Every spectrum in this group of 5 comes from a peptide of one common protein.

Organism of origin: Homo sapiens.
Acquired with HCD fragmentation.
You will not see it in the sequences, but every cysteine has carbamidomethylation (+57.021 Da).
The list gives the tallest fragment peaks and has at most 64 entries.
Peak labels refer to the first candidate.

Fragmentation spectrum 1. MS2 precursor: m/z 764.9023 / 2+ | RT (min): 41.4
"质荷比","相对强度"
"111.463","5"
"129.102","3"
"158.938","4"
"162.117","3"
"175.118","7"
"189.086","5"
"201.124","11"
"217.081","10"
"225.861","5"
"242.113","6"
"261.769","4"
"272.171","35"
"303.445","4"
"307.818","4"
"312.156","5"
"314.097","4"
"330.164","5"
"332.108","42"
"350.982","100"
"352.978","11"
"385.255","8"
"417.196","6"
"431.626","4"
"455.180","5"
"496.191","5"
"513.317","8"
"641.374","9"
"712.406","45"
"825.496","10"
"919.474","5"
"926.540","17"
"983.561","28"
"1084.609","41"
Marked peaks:
* 175.118 = y_1 +R
* 272.171 = y_2 +P
* 385.255 = y_3 +L
* 513.317 = y_4 +Q
* 641.374 = y_5 +Q
* 712.406 = y_6 +A
* 825.496 = y_7 +L
* 926.540 = y_8 +T
* 983.561 = y_9 +G
* 1084.609 = y_10 +T
* 217.081 = b_2 +SE
* 332.108 = b_3 +D
* 314.097 = b_3-H2O
* 189.086 = a_2
* 312.156 = DIT-H2O internal
* 330.164 = DIT internal
Rank 1: SEDITGTLAQQLPR
Certainty: very strong, 99%
Alternatives: nothing close

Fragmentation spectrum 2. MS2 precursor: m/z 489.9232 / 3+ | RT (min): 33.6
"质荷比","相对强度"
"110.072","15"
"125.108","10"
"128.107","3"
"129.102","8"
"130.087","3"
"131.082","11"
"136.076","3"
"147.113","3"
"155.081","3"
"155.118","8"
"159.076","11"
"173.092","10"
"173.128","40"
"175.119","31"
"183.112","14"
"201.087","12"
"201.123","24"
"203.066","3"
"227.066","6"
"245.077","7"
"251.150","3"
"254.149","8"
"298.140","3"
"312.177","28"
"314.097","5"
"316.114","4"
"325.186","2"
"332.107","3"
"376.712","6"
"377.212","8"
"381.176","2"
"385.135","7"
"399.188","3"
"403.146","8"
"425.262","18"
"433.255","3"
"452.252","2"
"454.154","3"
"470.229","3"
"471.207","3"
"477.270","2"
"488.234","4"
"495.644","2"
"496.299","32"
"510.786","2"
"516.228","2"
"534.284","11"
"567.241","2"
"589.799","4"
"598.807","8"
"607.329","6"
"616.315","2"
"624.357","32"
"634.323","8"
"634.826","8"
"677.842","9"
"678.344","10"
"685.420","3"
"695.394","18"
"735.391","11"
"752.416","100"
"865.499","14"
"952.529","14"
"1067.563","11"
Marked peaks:
* 175.119 = y_1 +R
* 312.177 = y_2 +H
* 425.262 = y_3 +L
* 496.299 = y_4 +A
* 624.357 = y_5 +Q
* 695.394 = y_6 +A
* 752.416 = y_7 +G
* 376.712 = y_7++
* 865.499 = y_8 +L
* 433.255 = y_8++
* 952.529 = y_9 +S
* 1067.563 = y_10 +D
* 534.284 = y_10++
* 598.807 = y_11++ +E
* 634.323 = y_12++ +A
* 677.842 = y_13++ +S
* 201.123 = b_2 +LS
* 516.228 = b_5 +AED
* 607.329 = y_5-NH3
* 735.391 = y_7-NH3
* 589.799 = y_11-H2O++
* 183.112 = b_2-H2O
* 254.149 = b_3-H2O
* 173.128 = a_2
* 488.234 = a_5
* 131.082 = SA-CO internal
* 159.076 = SA internal
* 173.092 = AE-CO internal
* 201.087 = AE internal
* 203.066 = DS internal
* 227.066 = ED-H2O internal
* 245.077 = ED internal
* 251.150 = LH internal
* 314.097 = EDS-H2O internal
* 316.114 = AED internal
* 332.107 = EDS internal
* 403.146 = SAED internal
* 110.072 = imm H
* 634.826 = y_12++ iso1
* 678.344 = y_13++ iso1
Rank 1: LSAEDSLGAQALHR
Certainty: very strong, 99%
Alternatives: nothing close

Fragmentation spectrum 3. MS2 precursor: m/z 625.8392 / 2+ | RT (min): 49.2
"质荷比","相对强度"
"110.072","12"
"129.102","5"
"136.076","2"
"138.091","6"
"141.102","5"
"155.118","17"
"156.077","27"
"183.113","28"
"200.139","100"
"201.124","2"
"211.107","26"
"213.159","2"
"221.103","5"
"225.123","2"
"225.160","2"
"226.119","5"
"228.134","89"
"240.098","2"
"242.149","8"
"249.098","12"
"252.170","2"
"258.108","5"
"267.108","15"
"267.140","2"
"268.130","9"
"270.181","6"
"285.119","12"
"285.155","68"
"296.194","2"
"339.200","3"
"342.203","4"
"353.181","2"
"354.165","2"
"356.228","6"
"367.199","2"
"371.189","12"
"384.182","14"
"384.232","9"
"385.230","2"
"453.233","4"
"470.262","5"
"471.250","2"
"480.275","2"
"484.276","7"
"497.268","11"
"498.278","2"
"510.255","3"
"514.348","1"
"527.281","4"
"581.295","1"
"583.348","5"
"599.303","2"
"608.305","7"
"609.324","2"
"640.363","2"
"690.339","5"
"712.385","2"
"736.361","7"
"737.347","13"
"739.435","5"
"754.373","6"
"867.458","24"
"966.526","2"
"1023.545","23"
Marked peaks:
* 156.077 = y_1 +H
* 285.119 = y_2 +E
* 497.268 = y_4 +LV
* 754.373 = y_6 +QE
* 867.458 = y_7 +I
* 966.526 = y_8 +V
* 1023.545 = y_9 +G
* 228.134 = b_2 +NL
* 285.155 = b_3 +G
* 267.108 = y_2-H2O
* 608.305 = y_5-H2O
* 736.361 = y_6-H2O
* 737.347 = y_6-NH3
* 211.107 = b_2-NH3
* 268.130 = b_3-NH3
* 367.199 = b_4-NH3
* 200.139 = a_2
* 213.159 = VI internal
* 240.098 = QE-H2O internal
* 242.149 = IQ internal
* 258.108 = QE internal
* 270.181 = LGV internal
* 342.203 = ELV internal
* 353.181 = IQE-H2O internal
* 371.189 = IQE internal
* 470.262 = VIQE internal
* 484.276 = IQEL internal
* 110.072 = imm H
Rank 1: NLGVIQELVEH
Certainty: very strong, 99%
Alternatives: nothing close

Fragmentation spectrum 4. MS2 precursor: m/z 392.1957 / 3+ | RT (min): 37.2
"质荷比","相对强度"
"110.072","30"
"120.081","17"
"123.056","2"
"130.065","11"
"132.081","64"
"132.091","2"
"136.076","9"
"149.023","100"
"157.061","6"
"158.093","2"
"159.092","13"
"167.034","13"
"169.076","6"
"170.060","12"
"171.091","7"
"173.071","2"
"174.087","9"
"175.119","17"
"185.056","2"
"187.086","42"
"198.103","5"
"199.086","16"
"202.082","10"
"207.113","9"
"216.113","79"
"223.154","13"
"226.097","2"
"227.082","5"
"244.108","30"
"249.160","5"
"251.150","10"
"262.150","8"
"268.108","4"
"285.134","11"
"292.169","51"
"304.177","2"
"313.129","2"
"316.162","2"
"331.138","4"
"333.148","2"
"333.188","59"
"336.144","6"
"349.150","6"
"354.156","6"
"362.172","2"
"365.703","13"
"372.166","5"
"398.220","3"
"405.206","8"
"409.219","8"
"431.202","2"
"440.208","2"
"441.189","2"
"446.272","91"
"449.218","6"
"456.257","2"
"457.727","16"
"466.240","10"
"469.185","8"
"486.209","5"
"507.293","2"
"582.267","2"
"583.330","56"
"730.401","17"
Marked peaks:
* 175.119 = y_1 +R
* 262.150 = y_2 +S
* 333.188 = y_3 +A
* 446.272 = y_4 +I
* 583.330 = y_5 +H
* 292.169 = y_5++
* 730.401 = y_6 +F
* 365.703 = y_6++
* 409.219 = y_7++ +S
* 466.240 = y_8++ +N
* 244.108 = b_2 +GW
* 158.093 = y_1-NH3
* 316.162 = y_3-NH3
* 457.727 = y_8-NH3++
* 226.097 = b_2-H2O
* 216.113 = a_2
* 174.087 = NS-CO internal
* 202.082 = NS internal
* 223.154 = HI-CO internal
* 251.150 = HI internal
* 285.134 = FH internal
* 331.138 = NSF-H2O internal
* 349.150 = NSF internal
* 354.156 = SFH-H2O internal
* 372.166 = SFH internal
* 398.220 = FHI internal
* 486.209 = NSFH internal
* 110.072 = imm H
* 120.081 = imm F
* 159.092 = imm W
Rank 1: GWNSFHIASR
Certainty: very strong, 99%
Alternatives: nothing close

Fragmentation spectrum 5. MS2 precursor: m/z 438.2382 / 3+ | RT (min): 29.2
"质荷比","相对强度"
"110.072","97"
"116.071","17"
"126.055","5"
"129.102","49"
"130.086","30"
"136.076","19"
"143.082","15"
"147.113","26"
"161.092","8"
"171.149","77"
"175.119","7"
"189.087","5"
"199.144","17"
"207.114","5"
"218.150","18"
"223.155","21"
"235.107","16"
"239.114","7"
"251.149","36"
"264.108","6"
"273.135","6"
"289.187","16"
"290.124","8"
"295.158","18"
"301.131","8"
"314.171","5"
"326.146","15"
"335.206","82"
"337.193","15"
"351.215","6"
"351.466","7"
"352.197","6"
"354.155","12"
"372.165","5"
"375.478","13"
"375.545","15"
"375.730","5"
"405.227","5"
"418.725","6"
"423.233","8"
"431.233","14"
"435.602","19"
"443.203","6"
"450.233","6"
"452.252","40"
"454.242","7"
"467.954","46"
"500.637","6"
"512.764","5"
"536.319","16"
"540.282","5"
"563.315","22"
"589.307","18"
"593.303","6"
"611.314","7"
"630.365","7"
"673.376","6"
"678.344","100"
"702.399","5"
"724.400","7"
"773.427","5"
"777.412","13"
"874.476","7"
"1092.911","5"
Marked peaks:
* 147.113 = y_1 +K
* 218.150 = y_2 +A
* 289.187 = y_3 +A
* 452.252 = y_4 +Y
* 589.307 = y_5 +H
* 295.158 = y_5++
* 702.399 = y_6 +L
* 773.427 = y_7 +A
* 874.476 = y_8 +T
* 375.545 = y_10+++ +HL
* 189.087 = b_2 +ST
* 326.146 = b_3 +H
* 540.282 = b_5 +LT
* 611.314 = b_6 +A
* 724.400 = b_7 +L
* 431.233 = b_8++ +H
* 512.764 = b_9++ +Y
* 129.102 = y_1-H2O
* 130.086 = y_1-NH3
* 593.303 = b_6-H2O
* 161.092 = a_2
* 352.197 = THL internal
* 372.165 = HYA internal
* 423.233 = HLTA internal
* 443.203 = HYAA internal
* 110.072 = imm H
* 136.076 = imm Y
Rank 1: STHLTALHYAAK
Certainty: very strong, 99%
Alternatives: nothing close

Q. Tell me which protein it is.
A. Ankyrin repeat domain-containing protein 16 (ANKRD16, Q6P6B7).

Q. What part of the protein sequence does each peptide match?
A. NLGVIQELVEH (116-126), GWNSFHIASR (137-146), LSAEDSLGAQALHR (232-245), STHLTALHYAAK (272-283), SEDITGTLAQQLPR (334-347).

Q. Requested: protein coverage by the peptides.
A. The peptides cover 61 of the 361 residues, i.e. 17%.